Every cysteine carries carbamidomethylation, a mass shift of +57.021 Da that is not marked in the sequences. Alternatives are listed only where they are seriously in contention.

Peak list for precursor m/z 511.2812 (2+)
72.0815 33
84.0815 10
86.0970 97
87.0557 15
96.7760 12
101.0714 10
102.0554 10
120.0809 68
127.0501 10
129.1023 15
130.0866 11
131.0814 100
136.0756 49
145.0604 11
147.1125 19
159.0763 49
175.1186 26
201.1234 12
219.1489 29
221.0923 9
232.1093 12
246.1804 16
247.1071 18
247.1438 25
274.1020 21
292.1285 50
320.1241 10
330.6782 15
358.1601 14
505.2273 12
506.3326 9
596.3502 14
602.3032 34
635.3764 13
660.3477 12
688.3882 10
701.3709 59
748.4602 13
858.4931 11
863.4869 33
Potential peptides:
* SADLEFIVK, 99%
Mods: none; Molecular formula: C47H76N10O15; Explained intensity: 54%; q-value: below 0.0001; Measured neutral mass: 1020.548 Da
Assignments: 131.0814 is a(2), 86.0970 is Imm-L/I, 120.0809 is Imm-F, 159.0763 is b(2), 863.4869 is y(7), 72.0815 is Imm-V, 274.1020 is b(3), 147.1125 is y(1), 246.1804 is y(2), 129.1023 is y(1)-H2O, 358.1601 is internal-DLE, 635.3764 is y(5), 748.4602 is y(6), 505.2273 is internal-DLEF, 130.0866 is y(1)-NH3, 102.0554 is Imm-E, 84.0815 is Imm-K-NH3, 506.3326 is y(4)

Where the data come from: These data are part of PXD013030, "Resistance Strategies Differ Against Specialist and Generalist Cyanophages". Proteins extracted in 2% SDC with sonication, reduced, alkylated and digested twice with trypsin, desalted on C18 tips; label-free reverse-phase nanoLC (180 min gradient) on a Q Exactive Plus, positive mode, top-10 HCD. Experimental condition: organism: Synechococcus; treatment: cyanophage infection. Proteolysis was carried out with trypsin. MS/MS fragmentation: HCD.